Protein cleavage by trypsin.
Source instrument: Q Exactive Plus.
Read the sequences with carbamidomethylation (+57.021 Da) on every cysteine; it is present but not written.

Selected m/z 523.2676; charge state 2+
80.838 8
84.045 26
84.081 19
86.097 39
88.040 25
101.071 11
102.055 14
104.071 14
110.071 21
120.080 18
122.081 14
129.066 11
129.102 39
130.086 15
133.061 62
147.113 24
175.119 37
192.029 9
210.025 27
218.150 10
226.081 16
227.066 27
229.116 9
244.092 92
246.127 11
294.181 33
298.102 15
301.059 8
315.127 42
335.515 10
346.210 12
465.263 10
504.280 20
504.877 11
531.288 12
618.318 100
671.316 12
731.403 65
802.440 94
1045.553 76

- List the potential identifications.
  DQALSNAQAK
Conf.: 99%
Competing matches: nothing close

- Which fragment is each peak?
  147.11 y1; 218.15 y2; 346.21 y3; 531.29 y5; 618.32 y6; 731.40 y7; 802.44 y8; 244.09 b2; 315.13 b3; 129.10 y1-H2O; 130.09 y1-NH3; 226.08 b2-H2O; 227.07 b2-NH3; 298.10 b3-NH3; 88.04 a1; 84.05 imm Q-NH3; 84.08 imm K-NH3; 86.10 imm L/I; 101.07 imm Q